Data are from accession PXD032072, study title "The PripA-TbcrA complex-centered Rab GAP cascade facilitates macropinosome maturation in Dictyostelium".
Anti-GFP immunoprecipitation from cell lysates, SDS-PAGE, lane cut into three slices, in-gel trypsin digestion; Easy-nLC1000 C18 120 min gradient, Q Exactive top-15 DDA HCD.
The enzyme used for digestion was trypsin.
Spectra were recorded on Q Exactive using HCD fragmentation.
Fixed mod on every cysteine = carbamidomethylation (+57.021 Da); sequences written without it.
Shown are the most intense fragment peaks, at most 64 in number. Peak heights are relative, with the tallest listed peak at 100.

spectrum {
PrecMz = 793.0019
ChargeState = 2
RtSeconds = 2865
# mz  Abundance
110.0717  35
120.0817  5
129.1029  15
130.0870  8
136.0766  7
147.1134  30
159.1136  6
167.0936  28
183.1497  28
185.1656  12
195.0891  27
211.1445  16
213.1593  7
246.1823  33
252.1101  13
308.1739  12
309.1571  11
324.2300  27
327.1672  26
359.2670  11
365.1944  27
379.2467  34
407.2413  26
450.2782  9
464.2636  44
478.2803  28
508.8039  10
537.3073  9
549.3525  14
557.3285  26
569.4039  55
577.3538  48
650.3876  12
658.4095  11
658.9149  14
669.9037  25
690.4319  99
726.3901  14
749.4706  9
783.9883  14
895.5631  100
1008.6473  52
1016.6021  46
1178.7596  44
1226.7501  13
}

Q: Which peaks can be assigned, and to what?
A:
ion	m/z
y1 +K	147.1134
y2 +V	246.1823
y3 +I	359.2670
y5 +PI	569.4039
y8 +PTQ	895.5631
y9 +L	1008.6473
y11 +GI	1178.7596
y12²⁺ +H	658.4095
b2 +VL	213.1593
b4 +GH	407.2413
b5 +G	464.2636
b6 +I	577.3538
b7 +L	690.4319
b10 +PTQ	1016.6021
b10²⁺	508.8039
b11²⁺ +P	557.3285
y1-H2O	129.1029
y1-NH3	130.0870
a2	185.1656
a4	379.2467
a6	549.3525
prec-H2O²⁺	783.9883
internal-GH-CO	167.0936
internal-LP-CO	183.1497
internal-GH	195.0891
internal-LP	211.1445
internal-GHG	252.1101
internal-LGH	308.1739
internal-PTQ-H2O	309.1571
internal-ILP	324.2300
internal-PTQ	327.1672
internal-LGHG	365.1944
internal-PTQPI	537.3073
internal-PTQPII	650.3876
immonium H	110.0717
y12²⁺ 13C	658.9149

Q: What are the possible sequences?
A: VLGHGILPTQPIIVK [0.99]

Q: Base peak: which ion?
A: The peak at m/z 895.5631 comes from y8, that is, the last 8 residues (PTQPIIVK), charge 1+.